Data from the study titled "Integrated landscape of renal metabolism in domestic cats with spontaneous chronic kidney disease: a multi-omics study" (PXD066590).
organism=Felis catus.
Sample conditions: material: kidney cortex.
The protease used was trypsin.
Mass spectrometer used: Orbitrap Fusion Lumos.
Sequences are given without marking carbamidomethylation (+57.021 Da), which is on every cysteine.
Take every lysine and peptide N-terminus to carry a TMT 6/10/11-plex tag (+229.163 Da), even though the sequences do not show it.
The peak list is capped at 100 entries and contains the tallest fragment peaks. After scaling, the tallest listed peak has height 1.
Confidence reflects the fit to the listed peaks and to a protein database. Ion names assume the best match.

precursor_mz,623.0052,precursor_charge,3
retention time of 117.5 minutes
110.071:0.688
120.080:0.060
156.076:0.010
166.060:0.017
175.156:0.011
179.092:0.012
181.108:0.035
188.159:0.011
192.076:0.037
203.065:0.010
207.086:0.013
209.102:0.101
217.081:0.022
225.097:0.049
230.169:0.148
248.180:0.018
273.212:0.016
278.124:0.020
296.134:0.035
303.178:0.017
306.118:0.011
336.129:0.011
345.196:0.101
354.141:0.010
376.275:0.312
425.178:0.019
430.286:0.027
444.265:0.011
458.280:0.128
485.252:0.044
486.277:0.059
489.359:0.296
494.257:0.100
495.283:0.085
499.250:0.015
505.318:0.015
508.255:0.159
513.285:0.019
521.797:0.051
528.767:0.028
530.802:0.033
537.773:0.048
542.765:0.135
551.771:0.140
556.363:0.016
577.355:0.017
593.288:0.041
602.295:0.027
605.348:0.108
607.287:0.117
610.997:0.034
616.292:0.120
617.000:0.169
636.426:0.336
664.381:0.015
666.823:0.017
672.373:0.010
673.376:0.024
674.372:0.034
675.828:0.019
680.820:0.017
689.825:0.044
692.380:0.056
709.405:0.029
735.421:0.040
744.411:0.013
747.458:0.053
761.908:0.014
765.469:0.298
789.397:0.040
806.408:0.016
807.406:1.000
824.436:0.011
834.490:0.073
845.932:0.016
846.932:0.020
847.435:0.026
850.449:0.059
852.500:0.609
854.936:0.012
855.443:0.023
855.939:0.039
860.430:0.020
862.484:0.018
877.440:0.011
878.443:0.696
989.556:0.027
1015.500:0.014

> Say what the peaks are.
[(110.071, "immonium H"), (120.080, "immonium F"), (181.108, "int AH-CO"), (203.065, "int SD"), (207.086, "int HS-H2O"), (209.102, "int AH"), (217.081, "int SE"), (225.097, "int HS"), (230.169, "intact tag"), (278.124, "int AHS-H2O"), (296.134, "int AHS"), (336.129, "int HSE-H2O"), (345.196, "b1"), (354.141, "int HSE"), (376.275, "y1"), (425.178, "int AHSE"), (430.286, "a2"), (458.280, "b2"), (486.277, "y6-H2O²⁺"), (489.359, "y2"), (495.283, "y6²⁺"), (499.250, "b7-H2O²⁺"), (508.255, "b7²⁺"), (521.797, "y7-H2O²⁺"), (530.802, "y7²⁺"), (542.765, "b8-H2O²⁺"), (551.771, "b8²⁺"), (577.355, "a3"), (605.348, "b3"), (607.287, "b9-H2O²⁺"), (616.292, "b9²⁺"), (617.000, "prec-H2O³⁺"), (636.426, "y3"), (664.381, "a4"), (674.372, "b4-H2O"), (680.820, "b10-H2O²⁺"), (689.825, "b10²⁺"), (692.380, "b4"), (747.458, "y4-H2O"), (761.908, "y11²⁺"), (765.469, "y4"), (789.397, "b5-H2O"), (807.406, "b5"), (834.490, "y5-H2O"), (850.449, "a6"), (852.500, "y5"), (860.430, "b6-H2O"), (878.443, "b6"), (989.556, "y6"), (1015.500, "b7")]

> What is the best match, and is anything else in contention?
{"DLFSDAHSEFLK": "confident, 99%"}